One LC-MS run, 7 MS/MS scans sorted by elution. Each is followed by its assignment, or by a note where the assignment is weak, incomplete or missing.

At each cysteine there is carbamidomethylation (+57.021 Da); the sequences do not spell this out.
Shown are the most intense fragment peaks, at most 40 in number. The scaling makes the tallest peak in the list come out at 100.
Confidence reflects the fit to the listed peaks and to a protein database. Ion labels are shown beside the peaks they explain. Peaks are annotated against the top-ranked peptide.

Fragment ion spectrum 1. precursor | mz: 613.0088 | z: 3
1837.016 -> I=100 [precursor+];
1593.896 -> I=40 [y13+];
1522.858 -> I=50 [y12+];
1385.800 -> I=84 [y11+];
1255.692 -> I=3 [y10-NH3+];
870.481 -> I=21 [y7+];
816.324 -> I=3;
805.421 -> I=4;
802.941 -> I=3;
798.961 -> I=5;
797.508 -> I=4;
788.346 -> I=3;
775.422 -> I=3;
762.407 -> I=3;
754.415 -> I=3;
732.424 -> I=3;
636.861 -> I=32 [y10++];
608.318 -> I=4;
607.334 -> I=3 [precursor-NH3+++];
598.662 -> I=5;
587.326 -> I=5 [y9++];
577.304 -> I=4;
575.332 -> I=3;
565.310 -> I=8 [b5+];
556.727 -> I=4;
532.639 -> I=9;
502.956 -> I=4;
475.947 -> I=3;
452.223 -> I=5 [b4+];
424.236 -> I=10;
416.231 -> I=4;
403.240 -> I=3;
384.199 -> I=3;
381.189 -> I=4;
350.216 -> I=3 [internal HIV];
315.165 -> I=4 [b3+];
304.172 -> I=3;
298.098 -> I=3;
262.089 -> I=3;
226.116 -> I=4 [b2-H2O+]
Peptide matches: {"DKAHIVFRPTLQQQR": "90%"}

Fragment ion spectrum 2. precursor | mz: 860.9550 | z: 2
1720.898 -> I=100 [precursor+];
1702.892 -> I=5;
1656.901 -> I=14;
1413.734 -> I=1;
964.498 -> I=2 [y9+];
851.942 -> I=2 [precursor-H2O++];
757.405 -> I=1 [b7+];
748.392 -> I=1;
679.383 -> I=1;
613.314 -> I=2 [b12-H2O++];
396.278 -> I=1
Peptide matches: {"ARPVM[Oxidation]SVSAQLSFSPK": "60%", "other": "40%"}

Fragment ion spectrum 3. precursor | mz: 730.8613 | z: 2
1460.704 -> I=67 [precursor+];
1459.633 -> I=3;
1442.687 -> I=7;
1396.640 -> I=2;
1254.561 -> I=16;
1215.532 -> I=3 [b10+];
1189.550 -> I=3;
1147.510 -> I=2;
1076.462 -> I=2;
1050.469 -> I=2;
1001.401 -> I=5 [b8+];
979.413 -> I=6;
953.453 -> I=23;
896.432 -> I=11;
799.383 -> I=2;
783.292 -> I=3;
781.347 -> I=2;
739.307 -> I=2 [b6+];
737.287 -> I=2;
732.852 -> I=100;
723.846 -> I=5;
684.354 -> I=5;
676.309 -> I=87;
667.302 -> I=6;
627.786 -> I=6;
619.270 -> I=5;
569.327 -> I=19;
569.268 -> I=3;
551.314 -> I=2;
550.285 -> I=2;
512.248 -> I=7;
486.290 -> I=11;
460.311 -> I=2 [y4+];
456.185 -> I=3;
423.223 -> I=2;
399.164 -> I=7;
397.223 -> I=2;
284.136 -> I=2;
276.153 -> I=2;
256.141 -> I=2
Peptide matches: {"KSDCTFFDLTVK": "90%"}

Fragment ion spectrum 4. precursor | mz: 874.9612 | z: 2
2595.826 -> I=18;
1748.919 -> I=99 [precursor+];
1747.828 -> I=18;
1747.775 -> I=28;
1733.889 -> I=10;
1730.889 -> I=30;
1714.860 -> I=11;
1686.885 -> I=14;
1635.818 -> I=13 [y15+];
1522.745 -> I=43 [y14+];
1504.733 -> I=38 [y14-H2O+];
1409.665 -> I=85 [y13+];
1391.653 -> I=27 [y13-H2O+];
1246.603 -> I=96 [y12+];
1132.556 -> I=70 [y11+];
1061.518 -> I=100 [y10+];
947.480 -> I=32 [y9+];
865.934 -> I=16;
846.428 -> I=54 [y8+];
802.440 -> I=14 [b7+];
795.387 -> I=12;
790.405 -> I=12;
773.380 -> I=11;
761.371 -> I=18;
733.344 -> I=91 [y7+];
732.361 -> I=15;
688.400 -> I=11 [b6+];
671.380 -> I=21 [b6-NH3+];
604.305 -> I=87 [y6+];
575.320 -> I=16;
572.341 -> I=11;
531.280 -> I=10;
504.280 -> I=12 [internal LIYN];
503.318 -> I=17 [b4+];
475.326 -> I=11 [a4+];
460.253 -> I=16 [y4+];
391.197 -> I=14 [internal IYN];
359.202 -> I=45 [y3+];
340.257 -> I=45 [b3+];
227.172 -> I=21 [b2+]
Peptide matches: {"LLIYNANTLESGTPSR": "99%"}

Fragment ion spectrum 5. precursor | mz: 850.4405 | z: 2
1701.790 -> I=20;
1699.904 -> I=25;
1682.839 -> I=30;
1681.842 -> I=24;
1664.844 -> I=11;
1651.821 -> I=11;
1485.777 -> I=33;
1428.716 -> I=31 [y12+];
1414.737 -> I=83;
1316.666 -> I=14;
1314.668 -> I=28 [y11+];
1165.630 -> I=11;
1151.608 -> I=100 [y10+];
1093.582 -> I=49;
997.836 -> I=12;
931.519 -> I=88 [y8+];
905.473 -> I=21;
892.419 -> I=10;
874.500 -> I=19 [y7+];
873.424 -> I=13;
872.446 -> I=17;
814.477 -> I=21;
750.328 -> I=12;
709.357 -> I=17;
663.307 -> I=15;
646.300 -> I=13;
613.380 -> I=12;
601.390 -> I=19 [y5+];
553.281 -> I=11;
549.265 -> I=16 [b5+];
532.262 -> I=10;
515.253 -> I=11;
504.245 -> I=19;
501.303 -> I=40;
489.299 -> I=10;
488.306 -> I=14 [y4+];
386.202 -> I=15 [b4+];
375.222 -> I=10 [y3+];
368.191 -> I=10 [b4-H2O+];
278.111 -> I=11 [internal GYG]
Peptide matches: {"GTINYGYGSWLLDLK": "90%", "GTLNYGYGSWLLDLK": "10%"}

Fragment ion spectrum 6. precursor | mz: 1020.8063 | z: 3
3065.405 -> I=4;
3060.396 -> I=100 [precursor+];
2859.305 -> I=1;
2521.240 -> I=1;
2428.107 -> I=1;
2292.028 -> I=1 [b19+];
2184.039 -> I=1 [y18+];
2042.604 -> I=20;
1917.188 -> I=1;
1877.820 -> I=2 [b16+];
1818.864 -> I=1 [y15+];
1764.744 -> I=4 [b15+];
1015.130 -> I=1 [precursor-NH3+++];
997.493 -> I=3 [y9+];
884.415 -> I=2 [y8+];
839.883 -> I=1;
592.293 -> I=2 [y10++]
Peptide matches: {"SVDQGFDQHDIPYDFIWLDIEHADGK": "90%"}

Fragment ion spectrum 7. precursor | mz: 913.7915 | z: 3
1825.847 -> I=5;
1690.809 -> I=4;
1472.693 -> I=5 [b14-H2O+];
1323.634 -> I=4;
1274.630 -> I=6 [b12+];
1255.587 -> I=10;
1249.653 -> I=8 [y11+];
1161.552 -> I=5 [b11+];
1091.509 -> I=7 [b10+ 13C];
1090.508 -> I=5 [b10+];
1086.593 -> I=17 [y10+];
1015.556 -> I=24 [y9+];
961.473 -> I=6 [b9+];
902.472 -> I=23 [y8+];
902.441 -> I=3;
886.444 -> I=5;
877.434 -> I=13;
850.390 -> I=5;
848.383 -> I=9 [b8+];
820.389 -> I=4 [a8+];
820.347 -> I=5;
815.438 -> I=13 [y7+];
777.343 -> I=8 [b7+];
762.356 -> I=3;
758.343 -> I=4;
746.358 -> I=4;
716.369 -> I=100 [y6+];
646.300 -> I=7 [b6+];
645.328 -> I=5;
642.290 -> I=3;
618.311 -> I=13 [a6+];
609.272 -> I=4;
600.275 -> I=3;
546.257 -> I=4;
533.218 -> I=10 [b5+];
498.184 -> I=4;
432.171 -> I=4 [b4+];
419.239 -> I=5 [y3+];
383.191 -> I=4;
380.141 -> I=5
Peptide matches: {"STQDTIMALEALSEYALSVPEAPFR": "99%"}

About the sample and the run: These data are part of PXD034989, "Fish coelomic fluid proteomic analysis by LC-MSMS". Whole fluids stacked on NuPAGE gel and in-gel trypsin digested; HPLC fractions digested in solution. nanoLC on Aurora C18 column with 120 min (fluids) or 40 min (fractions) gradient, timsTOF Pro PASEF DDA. The proteins were cleaved with trypsin. The instrument in this experiment was timsTOF Pro.